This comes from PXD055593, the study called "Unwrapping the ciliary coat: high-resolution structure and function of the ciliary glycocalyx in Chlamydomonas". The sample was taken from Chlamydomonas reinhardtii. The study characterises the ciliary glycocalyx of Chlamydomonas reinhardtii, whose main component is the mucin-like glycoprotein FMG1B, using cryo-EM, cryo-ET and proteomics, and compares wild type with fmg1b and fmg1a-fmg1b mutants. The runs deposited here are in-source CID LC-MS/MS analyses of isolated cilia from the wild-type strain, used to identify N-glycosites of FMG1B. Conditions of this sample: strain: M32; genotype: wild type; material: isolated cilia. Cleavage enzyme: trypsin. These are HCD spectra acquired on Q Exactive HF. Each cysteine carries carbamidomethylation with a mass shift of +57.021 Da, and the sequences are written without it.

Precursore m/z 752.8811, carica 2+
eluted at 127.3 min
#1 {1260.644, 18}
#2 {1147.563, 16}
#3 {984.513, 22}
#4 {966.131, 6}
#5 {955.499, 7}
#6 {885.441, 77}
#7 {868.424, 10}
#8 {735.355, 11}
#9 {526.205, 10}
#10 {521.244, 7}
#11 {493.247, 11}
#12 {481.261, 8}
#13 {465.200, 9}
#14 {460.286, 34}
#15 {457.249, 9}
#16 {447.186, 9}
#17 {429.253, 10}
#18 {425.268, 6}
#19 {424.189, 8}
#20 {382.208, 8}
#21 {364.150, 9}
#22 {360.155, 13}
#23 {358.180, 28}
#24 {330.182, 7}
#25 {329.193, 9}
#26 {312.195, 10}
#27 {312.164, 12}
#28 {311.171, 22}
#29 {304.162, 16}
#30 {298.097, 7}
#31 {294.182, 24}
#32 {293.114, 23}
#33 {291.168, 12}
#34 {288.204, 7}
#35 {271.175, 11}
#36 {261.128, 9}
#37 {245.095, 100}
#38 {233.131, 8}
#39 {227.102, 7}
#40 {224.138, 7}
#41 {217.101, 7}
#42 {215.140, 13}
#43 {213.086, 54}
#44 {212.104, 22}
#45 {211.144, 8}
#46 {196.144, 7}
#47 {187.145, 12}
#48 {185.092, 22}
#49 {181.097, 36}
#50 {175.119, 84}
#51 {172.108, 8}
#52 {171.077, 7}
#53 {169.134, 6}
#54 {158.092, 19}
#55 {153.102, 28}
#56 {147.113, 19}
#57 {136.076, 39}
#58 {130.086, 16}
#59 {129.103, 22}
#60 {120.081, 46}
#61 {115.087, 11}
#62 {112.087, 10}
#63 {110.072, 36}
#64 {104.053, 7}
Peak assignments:
175.119,y1
304.162,y2
885.441,y8
984.513,y9
1147.563,y10
1260.644,y11
245.095,b2
358.180,b3
521.244,b4
158.092,y1-NH3
868.424,y8-NH3
181.097,b2-CH4SO
294.182,b3-CH4SO
217.101,a2
330.182,a3
493.247,a4
311.171,int. VPN
382.208,int. PNVA
424.189,int. M[+15.9949]LY
104.053,immonium M
112.087,immonium R-NH3
136.076,immonium Y
Likeliest peptide: PM[+15.9949]LYVPNVAAEER
Estimated confidence: 0.99
Other candidates: none
Calculated mass: 1503.7392 Da
Explained intensity: 49%
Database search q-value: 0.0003
From protein: Flagellar radial spoke protein 2 (RSP2, Q6UBQ3)
Stretches of unproven order: P1-M2, P6-E11